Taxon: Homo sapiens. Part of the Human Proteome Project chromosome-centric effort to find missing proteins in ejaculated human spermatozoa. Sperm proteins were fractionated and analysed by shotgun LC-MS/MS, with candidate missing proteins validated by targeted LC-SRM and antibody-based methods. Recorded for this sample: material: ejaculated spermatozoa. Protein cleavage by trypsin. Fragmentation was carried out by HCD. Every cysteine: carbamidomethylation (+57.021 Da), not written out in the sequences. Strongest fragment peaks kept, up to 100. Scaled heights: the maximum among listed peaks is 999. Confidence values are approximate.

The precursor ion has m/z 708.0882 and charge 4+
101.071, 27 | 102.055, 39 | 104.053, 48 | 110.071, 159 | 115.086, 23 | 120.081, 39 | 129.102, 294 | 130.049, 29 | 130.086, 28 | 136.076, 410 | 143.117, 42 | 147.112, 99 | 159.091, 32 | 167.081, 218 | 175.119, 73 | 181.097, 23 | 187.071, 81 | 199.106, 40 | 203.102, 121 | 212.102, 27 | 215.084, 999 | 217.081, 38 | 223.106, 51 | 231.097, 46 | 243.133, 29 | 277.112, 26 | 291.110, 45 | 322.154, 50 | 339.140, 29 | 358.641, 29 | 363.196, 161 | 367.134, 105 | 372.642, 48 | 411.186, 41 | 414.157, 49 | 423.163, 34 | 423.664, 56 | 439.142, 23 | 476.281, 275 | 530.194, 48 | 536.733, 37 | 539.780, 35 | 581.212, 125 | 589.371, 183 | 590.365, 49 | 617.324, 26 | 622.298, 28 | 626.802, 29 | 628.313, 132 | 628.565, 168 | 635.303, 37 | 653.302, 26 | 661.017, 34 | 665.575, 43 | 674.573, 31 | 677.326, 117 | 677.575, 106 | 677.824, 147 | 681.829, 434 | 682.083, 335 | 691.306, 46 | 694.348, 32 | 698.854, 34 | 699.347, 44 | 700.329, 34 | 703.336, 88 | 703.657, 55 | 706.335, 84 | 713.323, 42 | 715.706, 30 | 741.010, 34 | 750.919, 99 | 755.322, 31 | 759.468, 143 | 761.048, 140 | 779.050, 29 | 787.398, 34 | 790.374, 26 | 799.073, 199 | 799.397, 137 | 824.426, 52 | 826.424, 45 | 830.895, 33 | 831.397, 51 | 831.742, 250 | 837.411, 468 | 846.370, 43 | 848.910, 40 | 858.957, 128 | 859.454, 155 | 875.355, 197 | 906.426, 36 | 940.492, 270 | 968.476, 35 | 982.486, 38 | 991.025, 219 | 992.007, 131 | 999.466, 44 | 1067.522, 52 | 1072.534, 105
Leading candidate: [+42.0106]-M[+15.9949]MNGGHYTYSENRVEKDGLILTSR (55%); [+42.0106]-MM[+15.9949]NGGHYTYSENRVEKDGLILTSR (45%)
The site of the modification is ambiguous.
Protein: Parkinson disease protein 7 (PARK7, Q99497); Taxon: Homo sapiens
Matched peaks (top candidate): {"imm. E": 102.055, "imm. M": 104.053, "imm. H": 110.071, "imm. Y": 136.076, "y_1": 175.119, "y_3": 363.196, "y_4": 476.281, "y_5": 589.371, "y_17+++": 661.017, "y_13++": 750.919, "y_7": 759.468, "y_19+++": 761.048, "y_21+++": 799.073, "y_15++": 858.957, "y_15++ isotope": 859.454, "y_16++": 940.492, "y_17-NH3++": 982.486, "y_17++": 991.025, "y_18++": 1072.534}